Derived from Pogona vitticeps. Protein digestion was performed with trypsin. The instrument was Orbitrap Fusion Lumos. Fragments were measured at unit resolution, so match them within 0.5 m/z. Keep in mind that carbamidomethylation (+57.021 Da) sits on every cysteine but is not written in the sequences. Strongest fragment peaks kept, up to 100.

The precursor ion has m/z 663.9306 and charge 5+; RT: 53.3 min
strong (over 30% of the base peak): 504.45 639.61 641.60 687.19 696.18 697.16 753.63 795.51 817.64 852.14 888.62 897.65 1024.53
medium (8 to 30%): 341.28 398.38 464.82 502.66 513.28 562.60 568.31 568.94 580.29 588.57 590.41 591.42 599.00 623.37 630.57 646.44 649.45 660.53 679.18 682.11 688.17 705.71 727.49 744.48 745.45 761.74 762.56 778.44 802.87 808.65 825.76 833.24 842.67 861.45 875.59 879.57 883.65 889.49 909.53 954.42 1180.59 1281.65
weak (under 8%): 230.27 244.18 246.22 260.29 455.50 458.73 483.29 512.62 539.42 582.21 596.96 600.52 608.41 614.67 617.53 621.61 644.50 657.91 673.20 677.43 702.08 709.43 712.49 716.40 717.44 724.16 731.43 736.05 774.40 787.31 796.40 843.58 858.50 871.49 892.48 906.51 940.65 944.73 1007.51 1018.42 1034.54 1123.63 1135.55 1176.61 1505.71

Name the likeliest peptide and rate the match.
LRDKMTPNGYTLDQCIQTGVDNPGHPFIK
Assignment confidence: very high, 99%

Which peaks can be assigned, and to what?
m/z 260.29: y2
m/z 398.38: y7++
m/z 504.45: y4
m/z 513.28: b4
m/z 562.60: y10++
m/z 623.37: y5-H2O
m/z 639.61: b11++
m/z 641.60: y5 or y12++
m/z 644.50: b5
m/z 660.53: precursor-H2O^5
m/z 679.18: b17+++
m/z 696.18: b12++
m/z 717.44: a6
m/z 727.49: b6-H2O
m/z 753.63: b13++
m/z 778.44: y7-NH3
m/z 795.51: y7
m/z 796.40: y7 isotope
m/z 808.65: b14-H2O++
m/z 817.64: b14++
m/z 825.76: y22+++
m/z 888.62: b15-H2O++
m/z 897.65: b15++
m/z 909.53: y8
m/z 954.42: b16++ or y17-H2O++
m/z 1007.51: y9-NH3
m/z 1024.53: y9
m/z 1123.63: y10
m/z 1176.61: b10
m/z 1180.59: y11 or y21++
m/z 1281.65: y12
m/z 1505.71: b13

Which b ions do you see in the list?
b4, b5, b10, b11, b12, b13, b14, b15 and b17.

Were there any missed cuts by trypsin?
2 found, after R2 and K4.

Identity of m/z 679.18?
Ion b17+++ is the peak at m/z 679.18: the first 17 residues (LRDKMTPNGYTLDQCIQ), charge 3+.